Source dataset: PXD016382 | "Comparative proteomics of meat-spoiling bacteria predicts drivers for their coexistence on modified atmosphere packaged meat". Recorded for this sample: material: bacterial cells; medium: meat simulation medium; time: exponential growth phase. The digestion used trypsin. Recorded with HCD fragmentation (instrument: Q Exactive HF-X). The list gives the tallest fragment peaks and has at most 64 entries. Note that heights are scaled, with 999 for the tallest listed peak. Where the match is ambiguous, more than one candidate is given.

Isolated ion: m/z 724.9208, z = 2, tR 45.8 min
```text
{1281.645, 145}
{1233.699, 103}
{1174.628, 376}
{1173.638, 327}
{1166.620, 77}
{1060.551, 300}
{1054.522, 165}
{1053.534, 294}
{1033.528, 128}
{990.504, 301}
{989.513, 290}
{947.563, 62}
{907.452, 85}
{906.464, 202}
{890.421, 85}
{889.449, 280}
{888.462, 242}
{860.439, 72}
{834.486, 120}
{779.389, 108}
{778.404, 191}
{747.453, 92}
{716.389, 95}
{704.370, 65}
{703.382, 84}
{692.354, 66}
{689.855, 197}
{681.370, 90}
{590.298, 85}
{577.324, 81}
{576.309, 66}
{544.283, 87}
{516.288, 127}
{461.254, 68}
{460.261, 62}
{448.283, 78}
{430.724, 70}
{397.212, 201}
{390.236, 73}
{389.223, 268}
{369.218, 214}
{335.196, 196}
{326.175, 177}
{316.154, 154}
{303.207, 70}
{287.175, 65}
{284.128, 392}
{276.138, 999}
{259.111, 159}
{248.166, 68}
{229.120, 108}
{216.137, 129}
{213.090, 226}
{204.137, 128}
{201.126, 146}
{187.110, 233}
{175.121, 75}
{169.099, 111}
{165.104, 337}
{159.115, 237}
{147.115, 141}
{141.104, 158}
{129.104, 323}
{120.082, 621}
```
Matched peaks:
120.082 → imm. F
129.104 → y1-H2O
147.115 → y1
187.110 → y2-NH3
204.137 → y2
216.137 → b2
287.175 → b3
303.207 → y3
390.236 → y4
747.453 → y7
834.486 → y8
947.563 → y9
1233.699 → y12
Shortlist:
- SKANTLSPIFSVGK (very high)
Mods: none
Molecular formula: C65H109N17O20
Monoisotopic mass: 1447.8035 Da
Mass error: +16.3 ppm
Intensity explained: 19%
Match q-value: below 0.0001
Order not shown by the fragments: S1-K2, N4-T5, P8-F10
Looks chimeric with: APDLFQSNEISTK (2+, m/z 725.38): b2 169.099, y2 248.166, b3 284.128, y3 335.196, b4 397.212, y4 448.283, b5 544.283, y5 577.324, y7 778.404, y8 906.464, y9 1053.534, y10 1166.620, y11 1281.645